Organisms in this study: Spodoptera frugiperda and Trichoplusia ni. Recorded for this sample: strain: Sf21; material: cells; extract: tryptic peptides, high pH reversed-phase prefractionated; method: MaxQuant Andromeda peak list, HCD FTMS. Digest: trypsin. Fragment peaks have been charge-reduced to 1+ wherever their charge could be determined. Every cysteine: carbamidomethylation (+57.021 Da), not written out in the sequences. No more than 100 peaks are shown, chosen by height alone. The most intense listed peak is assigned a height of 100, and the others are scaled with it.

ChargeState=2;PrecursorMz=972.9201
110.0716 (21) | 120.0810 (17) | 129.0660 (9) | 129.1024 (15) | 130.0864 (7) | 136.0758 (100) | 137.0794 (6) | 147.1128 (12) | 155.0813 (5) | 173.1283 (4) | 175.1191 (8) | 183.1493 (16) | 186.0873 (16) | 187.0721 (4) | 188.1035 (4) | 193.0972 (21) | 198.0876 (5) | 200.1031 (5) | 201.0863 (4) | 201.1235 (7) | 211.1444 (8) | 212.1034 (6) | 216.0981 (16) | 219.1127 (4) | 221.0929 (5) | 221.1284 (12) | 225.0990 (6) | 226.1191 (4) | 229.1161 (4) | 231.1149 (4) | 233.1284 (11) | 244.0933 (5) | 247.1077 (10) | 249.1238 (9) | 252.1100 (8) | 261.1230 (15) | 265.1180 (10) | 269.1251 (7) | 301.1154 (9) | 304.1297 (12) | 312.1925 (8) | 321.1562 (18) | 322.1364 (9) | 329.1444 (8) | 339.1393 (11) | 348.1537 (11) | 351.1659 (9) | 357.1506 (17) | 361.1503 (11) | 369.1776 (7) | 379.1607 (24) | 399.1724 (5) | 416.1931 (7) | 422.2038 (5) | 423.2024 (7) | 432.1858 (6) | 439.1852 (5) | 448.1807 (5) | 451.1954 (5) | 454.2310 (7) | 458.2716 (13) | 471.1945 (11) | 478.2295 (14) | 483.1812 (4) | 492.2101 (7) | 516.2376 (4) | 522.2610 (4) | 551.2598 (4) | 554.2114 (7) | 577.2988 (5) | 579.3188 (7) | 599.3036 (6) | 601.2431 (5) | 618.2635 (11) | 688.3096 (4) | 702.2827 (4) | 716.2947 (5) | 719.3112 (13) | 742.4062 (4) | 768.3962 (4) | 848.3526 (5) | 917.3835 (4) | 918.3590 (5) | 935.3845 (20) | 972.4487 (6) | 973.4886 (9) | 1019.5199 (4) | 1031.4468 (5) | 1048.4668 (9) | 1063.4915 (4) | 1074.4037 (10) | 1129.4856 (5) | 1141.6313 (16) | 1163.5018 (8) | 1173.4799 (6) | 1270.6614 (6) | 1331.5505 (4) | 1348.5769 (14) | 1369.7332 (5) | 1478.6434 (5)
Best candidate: GAGYTFGQDISETFNHSN
Confidence: 0.99
Lower-ranked matches: none close
PTMs: none | Formula: C84H117N23O31 | Calculated monoisotopic mass: 1943.8286 Da | Precursor error: -1.5 ppm | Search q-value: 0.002 | Cleavage: one end was not made by the enzyme | Order not fixed by the main ion series: G1-A2, Y4-F6, G7-Q8, H16-N18
Annotated peaks:
110.0716: H immonium
120.0810: F immonium
129.0660: b2+
136.0758: Y immonium
137.0794: Y immonium M+1
186.0873: b3+
301.1154: internal GQD
339.1393: y3-H2O+
357.1506: y3+
432.1858: b5-H2O+
448.1807: internal FGQD
471.1945: y4+
492.2101: internal ETFN
618.2635: y5+
702.2827: y6-NH3+
719.3112: y6+
848.3526: y7+
917.3835: y8-H2O+
918.3590: y8-NH3+
935.3845: y8+
1031.4468: y9-NH3+
1048.4668: y9+
1163.5018: y10+
1331.5505: y12-NH3+
1348.5769: y12+